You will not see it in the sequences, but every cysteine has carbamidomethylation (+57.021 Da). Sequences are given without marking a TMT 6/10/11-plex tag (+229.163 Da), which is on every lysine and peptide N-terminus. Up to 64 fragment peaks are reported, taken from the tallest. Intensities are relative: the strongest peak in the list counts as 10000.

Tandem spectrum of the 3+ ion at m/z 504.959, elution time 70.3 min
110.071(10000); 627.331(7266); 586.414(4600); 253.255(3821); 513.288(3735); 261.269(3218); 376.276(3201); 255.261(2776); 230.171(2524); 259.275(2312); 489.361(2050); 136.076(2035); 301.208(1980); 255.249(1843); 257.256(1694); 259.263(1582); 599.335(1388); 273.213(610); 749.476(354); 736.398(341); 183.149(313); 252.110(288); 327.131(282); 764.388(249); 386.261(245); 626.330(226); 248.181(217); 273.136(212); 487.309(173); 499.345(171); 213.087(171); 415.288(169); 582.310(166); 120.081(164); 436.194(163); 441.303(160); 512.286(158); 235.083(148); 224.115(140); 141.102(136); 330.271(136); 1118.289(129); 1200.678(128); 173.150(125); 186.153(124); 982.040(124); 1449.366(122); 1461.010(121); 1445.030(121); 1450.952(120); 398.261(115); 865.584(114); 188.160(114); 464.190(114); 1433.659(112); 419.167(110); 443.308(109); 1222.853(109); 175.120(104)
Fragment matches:
  110.071 imm. H
  627.331 b4
  586.414 y3
  513.288 b3
  376.276 y1
  230.171 tag ion
  489.361 y2
  136.076 imm. Y
  301.208 b1
  599.335 a4
  273.213 a1
  749.476 y4
  736.398 a5
  252.110 int NH
  327.131 int PDN
  764.388 b5
  213.087 int PD
  224.115 int NH-CO
  398.261 b2
  464.190 int PDNH
Top hit: APDNHYPLK (99%)
Modified residues: only the fixed ones
Theoretical neutral mass: 1511.8502 Da
Intensity explained: 65%
Precursor neutral mass: 1511.855 Da
Termini: one end was not made by the enzyme

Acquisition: Sample from Mytilus galloprovincialis. Conditions of this sample: run type: fraction series; material: hemocytes; tmt mix: 5 control and 5 Vibrio splendidus infected pools; fraction: high pH fraction 5. Proteins were proteolysed with trypsin. These spectra were measured on LTQ Orbitrap Elite.